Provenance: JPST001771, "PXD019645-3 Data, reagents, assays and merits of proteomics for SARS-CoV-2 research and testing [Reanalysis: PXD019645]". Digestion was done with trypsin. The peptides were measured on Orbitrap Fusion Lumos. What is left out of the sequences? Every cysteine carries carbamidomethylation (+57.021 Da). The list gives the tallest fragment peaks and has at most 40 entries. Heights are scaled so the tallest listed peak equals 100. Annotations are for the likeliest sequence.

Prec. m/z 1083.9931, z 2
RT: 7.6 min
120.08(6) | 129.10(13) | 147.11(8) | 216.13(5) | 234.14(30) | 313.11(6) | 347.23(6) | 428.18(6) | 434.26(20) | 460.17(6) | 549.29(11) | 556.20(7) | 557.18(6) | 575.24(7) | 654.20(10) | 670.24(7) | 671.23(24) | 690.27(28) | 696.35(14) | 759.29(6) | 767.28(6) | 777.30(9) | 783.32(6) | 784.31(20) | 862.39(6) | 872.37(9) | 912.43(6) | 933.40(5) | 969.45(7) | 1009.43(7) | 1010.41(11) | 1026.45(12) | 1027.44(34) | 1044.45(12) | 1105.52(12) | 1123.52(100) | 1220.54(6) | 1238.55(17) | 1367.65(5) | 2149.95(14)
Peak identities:
* 120.08 = immonium F
* 129.10 = y1-H2O
* 147.11 = y1
* 216.13 = y2-H2O
* 234.14 = y2
* 313.11 = b3-H2O
* 347.23 = y3
* 428.18 = PGGSE internal
* 434.26 = y4
* 460.17 = b4
* 549.29 = y5
* 556.20 = b5-H2O
* 557.18 = b5-NH3
* 575.24 = PGGSEF internal
* 670.24 = b6-H2O
* 671.23 = b6-NH3
* 696.35 = y6
* 783.32 = b7-H2O
* 784.31 = b7-NH3
* 912.43 = y8
* 969.45 = y9
* 1009.43 = y10-NH3
* 1026.45 = b9-H2O
* 1027.44 = b9-NH3
* 1044.45 = b9
* 1105.52 = y11-H2O
* 1123.52 = y11
* 1220.54 = y12-H2O
* 1238.55 = y12
Plausible peptides: {"QSDENNLKDPGGSEFDSISK": "high, 99%"}
PTMs: none; Precursor error: +0.2 ppm; Bond coverage: 11 of 19; Observed mass: 2165.972 Da; Order not shown by the fragments: Q1-E4, N5-K8, P10-G11, S13-E14